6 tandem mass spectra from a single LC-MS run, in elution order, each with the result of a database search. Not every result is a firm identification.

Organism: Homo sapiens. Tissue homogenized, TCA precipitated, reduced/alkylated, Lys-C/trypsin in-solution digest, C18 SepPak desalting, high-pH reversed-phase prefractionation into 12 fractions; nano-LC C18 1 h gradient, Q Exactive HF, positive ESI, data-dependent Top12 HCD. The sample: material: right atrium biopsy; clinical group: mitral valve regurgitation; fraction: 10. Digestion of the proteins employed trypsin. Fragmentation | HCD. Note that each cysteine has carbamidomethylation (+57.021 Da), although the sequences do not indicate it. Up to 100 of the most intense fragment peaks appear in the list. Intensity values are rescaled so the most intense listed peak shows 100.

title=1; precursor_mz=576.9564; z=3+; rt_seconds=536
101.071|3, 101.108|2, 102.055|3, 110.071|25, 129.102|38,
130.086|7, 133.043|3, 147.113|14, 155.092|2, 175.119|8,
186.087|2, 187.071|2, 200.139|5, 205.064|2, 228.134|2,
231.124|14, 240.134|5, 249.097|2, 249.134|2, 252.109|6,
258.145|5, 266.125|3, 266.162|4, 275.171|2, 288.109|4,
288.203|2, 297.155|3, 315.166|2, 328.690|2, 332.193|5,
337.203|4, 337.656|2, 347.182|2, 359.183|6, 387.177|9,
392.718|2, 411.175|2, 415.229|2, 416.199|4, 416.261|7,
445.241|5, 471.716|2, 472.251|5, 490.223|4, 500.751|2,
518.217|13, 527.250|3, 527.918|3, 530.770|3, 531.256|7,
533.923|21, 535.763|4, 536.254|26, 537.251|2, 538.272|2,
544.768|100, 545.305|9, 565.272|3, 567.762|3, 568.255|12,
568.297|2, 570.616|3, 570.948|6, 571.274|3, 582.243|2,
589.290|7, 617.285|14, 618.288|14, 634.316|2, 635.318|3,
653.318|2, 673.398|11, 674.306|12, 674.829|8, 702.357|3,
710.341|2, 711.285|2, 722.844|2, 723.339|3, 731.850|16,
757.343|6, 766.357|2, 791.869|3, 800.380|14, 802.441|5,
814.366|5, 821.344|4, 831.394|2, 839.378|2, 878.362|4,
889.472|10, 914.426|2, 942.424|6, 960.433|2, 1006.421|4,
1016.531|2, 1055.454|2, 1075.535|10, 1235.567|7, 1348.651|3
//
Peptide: KHNLCGESEKEQIR via the M+1 peak (0.99)
Fragment ions:
| m/z | ion |
|---|---|
| 101.071 | imm. Q |
| 101.108 | a1 |
| 102.055 | imm. E |
| 110.071 | imm. H |
| 133.043 | imm. C(cam) |
| 175.119 | y1 |
| 249.134 | b2-NH3 |
| 266.162 | b2 |
| 288.203 | y2 |
| 328.690 | y5-NH3++ |
| 337.203 | y5++ |
| 392.718 | y6-H2O++ |
| 416.261 | y3 |
| 445.241 | y7++ |
| 500.751 | y8-H2O++ |
| 533.923 | y13+++ |
| 538.272 | y9++ |
| 545.305 | y4 |
| 570.616 | precursor-H2O+++ |
| 570.948 | precursor-NH3+++ |
| 618.288 | y10++ |
| 653.318 | b5 |
| 673.398 | y5 |
| 674.829 | y11++ |
| 710.341 | b6 |
| 722.844 | y12-H2O++ |
| 723.339 | y12-NH3++ |
| 731.850 | y12++ |
| 791.869 | y13-NH3++ |
| 800.380 | y13++ |
| 802.441 | y6 |
| 839.378 | b7 |
| 889.472 | y7 |
| 1055.454 | b9 |
| 1075.535 | y9 |
| 1235.567 | y10 |
| 1348.651 | y11 |

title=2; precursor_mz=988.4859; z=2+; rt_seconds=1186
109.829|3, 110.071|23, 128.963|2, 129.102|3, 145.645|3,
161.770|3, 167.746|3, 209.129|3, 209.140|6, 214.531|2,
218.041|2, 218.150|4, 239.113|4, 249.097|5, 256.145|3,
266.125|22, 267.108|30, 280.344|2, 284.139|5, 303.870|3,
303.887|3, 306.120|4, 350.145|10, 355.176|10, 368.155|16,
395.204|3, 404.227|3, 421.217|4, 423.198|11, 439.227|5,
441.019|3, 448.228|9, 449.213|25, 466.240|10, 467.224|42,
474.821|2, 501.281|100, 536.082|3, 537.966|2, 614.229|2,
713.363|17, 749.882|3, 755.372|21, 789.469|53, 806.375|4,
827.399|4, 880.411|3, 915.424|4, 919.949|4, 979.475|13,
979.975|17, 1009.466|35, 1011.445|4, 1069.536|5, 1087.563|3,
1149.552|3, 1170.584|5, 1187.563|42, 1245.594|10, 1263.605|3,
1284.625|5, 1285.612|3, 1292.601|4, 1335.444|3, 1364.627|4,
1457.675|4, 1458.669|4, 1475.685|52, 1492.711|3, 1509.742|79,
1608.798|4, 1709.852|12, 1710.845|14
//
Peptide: HQ[Deamidated]TVPQNTGGKNPDPWAK (0.95)
Fragment ions:
| m/z | ion |
|---|---|
| 110.071 | imm. H |
| 129.102 | y1-H2O |
| 218.150 | y2 |
| 239.113 | a2 |
| 249.097 | b2-H2O |
| 256.145 | int. PW-CO |
| 267.108 | b2 |
| 284.139 | int. PW |
| 350.145 | b3-H2O |
| 355.176 | int. PWA |
| 368.155 | b3 |
| 404.227 | y3 |
| 439.227 | a4 |
| 449.213 | b4-H2O |
| 467.224 | b4 |
| 501.281 | y4 |
| 713.363 | y6 |
| 755.372 | y14++ |
| 806.375 | b7 |
| 827.399 | y7 |
| 915.424 | b17++ |
| 919.949 | y17++ |
| 979.475 | precursor-H2O++ |
| 979.975 | precursor-NH3++ |
| 1069.536 | y10 |
| 1149.552 | b11 |
| 1170.584 | y11 |
| 1245.594 | b12-H2O |
| 1263.605 | b12 |
| 1284.625 | y12 |
| 1457.675 | b14-H2O |
| 1458.669 | b14-NH3 |
| 1475.685 | b14 |
| 1492.711 | y14-NH3 |
| 1509.742 | y14 |
| 1608.798 | y15 |
| 1709.852 | y16 |
| 1710.845 | y16 iso1 |

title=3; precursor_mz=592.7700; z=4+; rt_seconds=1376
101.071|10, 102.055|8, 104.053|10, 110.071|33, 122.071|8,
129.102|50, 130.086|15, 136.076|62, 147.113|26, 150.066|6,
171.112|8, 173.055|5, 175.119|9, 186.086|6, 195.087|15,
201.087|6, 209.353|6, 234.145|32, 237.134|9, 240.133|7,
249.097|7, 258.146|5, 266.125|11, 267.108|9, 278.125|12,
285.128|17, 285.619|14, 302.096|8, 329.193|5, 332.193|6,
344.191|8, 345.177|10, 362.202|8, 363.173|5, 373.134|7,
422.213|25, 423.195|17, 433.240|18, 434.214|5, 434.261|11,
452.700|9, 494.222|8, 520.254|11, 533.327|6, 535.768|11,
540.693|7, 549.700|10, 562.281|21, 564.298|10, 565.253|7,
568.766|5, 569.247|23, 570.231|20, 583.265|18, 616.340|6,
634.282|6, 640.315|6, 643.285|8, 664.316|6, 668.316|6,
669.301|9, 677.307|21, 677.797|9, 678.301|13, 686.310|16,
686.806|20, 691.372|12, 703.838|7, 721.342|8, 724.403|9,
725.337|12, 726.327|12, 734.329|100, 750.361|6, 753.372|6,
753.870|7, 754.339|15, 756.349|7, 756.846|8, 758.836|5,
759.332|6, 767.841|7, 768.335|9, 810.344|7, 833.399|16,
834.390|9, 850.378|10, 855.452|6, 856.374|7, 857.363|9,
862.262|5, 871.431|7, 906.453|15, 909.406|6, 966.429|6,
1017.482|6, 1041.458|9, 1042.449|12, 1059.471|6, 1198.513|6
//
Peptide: HQGVM[Oxidation]VGMGQKDSYVGDEAQSK via the M+1 peak (0.40); or HQGVM[Oxidation]VGMGQ[Deamidated]KDSYVGDEAQSK (0.25); or HQ[Deamidated]GVM[Oxidation]VGMGQKDSYVGDEAQSK (0.15); or something unlisted (0.20)
Fragment ions, taking the likeliest candidate:
| m/z | ion |
|---|---|
| 101.071 | imm. Q |
| 102.055 | imm. E |
| 104.053 | imm. M |
| 110.071 | imm. H |
| 129.102 | y1-H2O |
| 130.086 | y1-NH3 |
| 136.076 | imm. Y |
| 147.113 | y1 |
| 173.055 | int. GD |
| 186.086 | int. QG |
| 201.087 | int. EA |
| 234.145 | y2 |
| 249.097 | b2-NH3 |
| 266.125 | b2 |
| 285.128 | b5++ |
| 302.096 | int. GDE |
| 344.191 | y3-H2O |
| 345.177 | y3-NH3 |
| 362.202 | y3 |
| 363.173 | b7++ |
| 373.134 | int. GDEA |
| 422.213 | b4 |
| 433.240 | y4 |
| 494.222 | int. KDSY |
| 562.281 | y5 |
| 569.247 | b5 |
| 634.282 | b12-NH3++ |
| 668.316 | b6 |
| 669.301 | b19+++ |
| 677.307 | y6 |
| 677.797 | b13-NH3++ |
| 678.301 | b13-NH3++ iso1 |
| 686.310 | b13++ |
| 686.806 | b13++ iso1 |
| 725.337 | b7 |
| 734.329 | y7 |
| 756.349 | y14++ |
| 756.846 | y14++ iso1 |
| 758.836 | b14-H2O++ |
| 759.332 | b14-NH3++ |
| 767.841 | b14++ |
| 768.335 | b14++ iso1 |
| 833.399 | y8 |
| 850.378 | y16++ |
| 856.374 | b8 |
| 1041.458 | b10 |
| 1198.513 | y11 |

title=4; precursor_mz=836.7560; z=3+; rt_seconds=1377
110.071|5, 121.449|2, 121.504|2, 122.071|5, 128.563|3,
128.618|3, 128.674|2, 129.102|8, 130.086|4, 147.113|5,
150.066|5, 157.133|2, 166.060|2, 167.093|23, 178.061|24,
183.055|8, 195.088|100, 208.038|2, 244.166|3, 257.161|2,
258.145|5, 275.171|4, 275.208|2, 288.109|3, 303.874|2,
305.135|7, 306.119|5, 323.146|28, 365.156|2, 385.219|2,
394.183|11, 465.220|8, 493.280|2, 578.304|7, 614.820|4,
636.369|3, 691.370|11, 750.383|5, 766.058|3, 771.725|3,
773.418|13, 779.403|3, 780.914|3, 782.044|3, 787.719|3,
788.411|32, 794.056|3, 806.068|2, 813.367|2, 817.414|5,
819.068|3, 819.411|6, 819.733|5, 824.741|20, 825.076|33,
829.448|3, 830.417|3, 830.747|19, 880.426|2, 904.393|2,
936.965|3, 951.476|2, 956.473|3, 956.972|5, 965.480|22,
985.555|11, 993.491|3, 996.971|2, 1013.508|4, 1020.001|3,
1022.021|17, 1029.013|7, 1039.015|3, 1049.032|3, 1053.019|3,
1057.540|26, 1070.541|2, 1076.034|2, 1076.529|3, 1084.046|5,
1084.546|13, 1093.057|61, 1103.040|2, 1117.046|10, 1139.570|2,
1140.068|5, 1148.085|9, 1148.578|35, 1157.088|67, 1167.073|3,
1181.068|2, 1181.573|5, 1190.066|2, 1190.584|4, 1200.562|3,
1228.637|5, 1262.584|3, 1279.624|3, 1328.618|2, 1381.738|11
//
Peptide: GHQAALGLMERDQDRGQQLQQK via the M+1 peak (0.99)
Fragment ions:
| m/z | ion |
|---|---|
| 110.071 | imm. H |
| 129.102 | y1-H2O |
| 130.086 | y1-NH3 |
| 147.113 | y1 |
| 167.093 | a2 |
| 195.088 | b2 |
| 257.161 | y2-H2O |
| 258.145 | y2-NH3 |
| 275.171 | y2 |
| 305.135 | b3-H2O |
| 306.119 | b3-NH3 |
| 323.146 | b3 |
| 385.219 | y3-H2O |
| 394.183 | b4 |
| 465.220 | b5 |
| 493.280 | y8++ |
| 578.304 | b6 |
| 614.820 | y10++ |
| 750.383 | y12++ |
| 771.725 | y20+++ |
| 817.414 | y21+++ |
| 829.448 | y7 |
| 830.417 | precursor-H2O+++ |
| 830.747 | precursor-NH3+++ |
| 880.426 | y14++ |
| 936.965 | y15++ |
| 956.473 | y16-H2O++ |
| 956.972 | y16-NH3++ |
| 965.480 | y16++ |
| 985.555 | y8 |
| 1013.508 | y17-NH3++ |
| 1022.021 | y17++ |
| 1049.032 | y18-NH3++ |
| 1053.019 | b19++ |
| 1057.540 | y18++ |
| 1084.046 | y19-H2O++ |
| 1084.546 | y19-NH3++ |
| 1093.057 | y19++ |
| 1117.046 | b20++ |
| 1148.085 | y20-H2O++ |
| 1148.578 | y20-NH3++ |
| 1157.088 | y20++ |
| 1181.068 | b21++ |
| 1181.573 | b21++ iso1 |
| 1228.637 | y10 |
| 1262.584 | b12-NH3 |
| 1279.624 | b12 |

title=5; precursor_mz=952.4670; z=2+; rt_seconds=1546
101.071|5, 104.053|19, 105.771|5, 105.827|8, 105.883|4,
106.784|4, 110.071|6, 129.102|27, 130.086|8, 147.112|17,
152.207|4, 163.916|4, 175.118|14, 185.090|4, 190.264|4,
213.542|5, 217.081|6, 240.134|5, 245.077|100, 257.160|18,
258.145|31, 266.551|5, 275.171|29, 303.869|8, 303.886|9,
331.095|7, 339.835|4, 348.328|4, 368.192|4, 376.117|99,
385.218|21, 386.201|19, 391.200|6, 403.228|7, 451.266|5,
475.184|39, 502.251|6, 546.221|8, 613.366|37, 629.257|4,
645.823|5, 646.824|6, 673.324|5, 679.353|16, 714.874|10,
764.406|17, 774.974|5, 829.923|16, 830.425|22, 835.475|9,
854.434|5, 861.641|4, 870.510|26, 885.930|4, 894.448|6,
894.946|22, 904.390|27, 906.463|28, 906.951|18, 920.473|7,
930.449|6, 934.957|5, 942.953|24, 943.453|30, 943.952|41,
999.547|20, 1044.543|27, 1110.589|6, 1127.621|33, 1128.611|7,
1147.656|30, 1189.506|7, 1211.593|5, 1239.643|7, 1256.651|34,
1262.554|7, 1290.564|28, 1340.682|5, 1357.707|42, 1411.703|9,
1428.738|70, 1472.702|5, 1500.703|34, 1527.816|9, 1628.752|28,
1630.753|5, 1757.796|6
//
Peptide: DEMVATEQERTPLQQK via the M+1 peak (0.99)
Fragment ions:
| m/z | ion |
|---|---|
| 101.071 | imm. Q |
| 104.053 | imm. M |
| 129.102 | y1-H2O |
| 130.086 | y1-NH3 |
| 147.112 | y1 |
| 217.081 | a2 |
| 245.077 | b2 |
| 257.160 | y2-H2O |
| 258.145 | y2-NH3 |
| 275.171 | y2 |
| 376.117 | b3 |
| 385.218 | y3-H2O |
| 386.201 | y3-NH3 |
| 403.228 | y3 |
| 475.184 | b4 |
| 546.221 | b5 |
| 613.366 | y5 |
| 629.257 | b6-H2O |
| 679.353 | y11++ |
| 714.874 | y12++ |
| 764.406 | y13++ |
| 829.923 | y14++ |
| 830.425 | y14++ iso1 |
| 870.510 | y7 |
| 885.930 | y15-NH3++ |
| 894.448 | y15++ |
| 894.946 | y15++ iso1 |
| 942.953 | precursor-H2O++ |
| 943.453 | precursor-NH3++ |
| 943.952 | precursor-NH3++ iso1 |
| 999.547 | y8 |
| 1110.589 | y9-NH3 |
| 1127.621 | y9 |
| 1189.506 | b10 |
| 1239.643 | y10-NH3 |
| 1256.651 | y10 |
| 1290.564 | b11 |
| 1340.682 | y11-NH3 |
| 1357.707 | y11 |
| 1411.703 | y12-NH3 |
| 1428.738 | y12 |
| 1472.702 | a13 |
| 1500.703 | b13 |
| 1527.816 | y13 |
| 1628.752 | b14 |

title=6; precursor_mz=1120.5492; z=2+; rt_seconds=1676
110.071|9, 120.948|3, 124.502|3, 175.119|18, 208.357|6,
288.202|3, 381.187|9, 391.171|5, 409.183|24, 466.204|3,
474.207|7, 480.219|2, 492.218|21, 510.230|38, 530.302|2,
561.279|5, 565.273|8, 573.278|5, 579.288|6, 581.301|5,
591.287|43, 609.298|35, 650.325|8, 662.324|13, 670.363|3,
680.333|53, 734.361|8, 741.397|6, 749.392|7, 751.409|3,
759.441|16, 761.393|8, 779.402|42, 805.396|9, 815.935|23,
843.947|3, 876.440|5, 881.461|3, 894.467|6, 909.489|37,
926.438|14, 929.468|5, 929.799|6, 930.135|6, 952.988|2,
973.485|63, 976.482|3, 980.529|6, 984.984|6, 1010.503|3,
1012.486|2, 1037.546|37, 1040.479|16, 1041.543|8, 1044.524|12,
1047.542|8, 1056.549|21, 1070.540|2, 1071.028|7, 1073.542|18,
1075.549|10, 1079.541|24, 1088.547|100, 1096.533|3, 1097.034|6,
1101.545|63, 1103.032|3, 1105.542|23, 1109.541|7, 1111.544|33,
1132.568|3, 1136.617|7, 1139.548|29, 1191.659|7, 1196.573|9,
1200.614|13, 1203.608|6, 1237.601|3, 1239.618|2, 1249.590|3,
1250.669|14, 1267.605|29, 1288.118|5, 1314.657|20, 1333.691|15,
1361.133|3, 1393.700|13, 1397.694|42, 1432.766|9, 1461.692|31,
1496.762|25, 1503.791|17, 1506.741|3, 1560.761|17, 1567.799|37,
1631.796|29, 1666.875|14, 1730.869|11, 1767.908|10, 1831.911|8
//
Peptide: S[Phospho]NFSLAILNVGAPAAGM[Oxidation]NAAVR (0.80); or SNFS[Phospho]LAILNVGAPAAGM[Oxidation]NAAVR (0.05); or something unlisted (0.15)
The doubt is over which residue is modified.
Fragment ions, taking the likeliest candidate:
| m/z | ion |
|---|---|
| 175.119 | y1 |
| 530.302 | y5 |
| 670.363 | y7-CH4SO |
| 734.361 | y7 |
| 741.397 | y8-CH4SO |
| 805.396 | y8 |
| 876.440 | y9 |
| 909.489 | y10-CH4SO |
| 926.438 | b8 |
| 973.485 | y10 |
| 980.529 | y11-CH4SO |
| 1012.486 | a9 |
| 1037.546 | y12-CH4SO |
| 1040.479 | b9 |
| 1044.524 | y11 |
| 1088.547 | precursor-CH4SO++ |
| 1101.545 | y12 |
| 1111.544 | precursor-H2O++ |
| 1136.617 | y13-CH4SO |
| 1139.548 | b10 |
| 1196.573 | b11 |
| 1200.614 | y13 |
| 1239.618 | a12 |
| 1249.590 | b12-H2O |
| 1267.605 | b12 |
| 1314.657 | y14 |
| 1506.741 | b15 |